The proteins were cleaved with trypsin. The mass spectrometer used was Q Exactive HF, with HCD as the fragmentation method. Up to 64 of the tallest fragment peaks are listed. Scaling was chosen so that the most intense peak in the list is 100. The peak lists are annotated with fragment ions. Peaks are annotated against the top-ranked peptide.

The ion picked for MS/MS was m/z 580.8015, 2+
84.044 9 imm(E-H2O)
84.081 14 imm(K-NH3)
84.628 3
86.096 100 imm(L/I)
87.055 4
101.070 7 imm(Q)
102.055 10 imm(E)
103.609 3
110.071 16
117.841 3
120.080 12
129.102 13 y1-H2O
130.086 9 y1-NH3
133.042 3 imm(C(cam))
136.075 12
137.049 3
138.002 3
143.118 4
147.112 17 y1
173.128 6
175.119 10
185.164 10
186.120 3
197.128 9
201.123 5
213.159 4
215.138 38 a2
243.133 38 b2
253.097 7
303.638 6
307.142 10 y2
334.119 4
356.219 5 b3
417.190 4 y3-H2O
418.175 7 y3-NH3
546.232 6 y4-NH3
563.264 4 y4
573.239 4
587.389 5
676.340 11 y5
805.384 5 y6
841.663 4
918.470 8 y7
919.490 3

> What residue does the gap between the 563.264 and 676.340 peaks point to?
The difference is 113.076, which corresponds to leucine or isoleucine (L/I), residue mass 113.084.

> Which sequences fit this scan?
LELEIQQC(+57.02)K (very high)

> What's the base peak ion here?
You are looking at imm(L/I) at m/z 86.096, which corresponds to the immonium ion of leucine or isoleucine.

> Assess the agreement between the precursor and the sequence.
The mass error is -1.9 ppm, as the calculated m/z is 580.8026.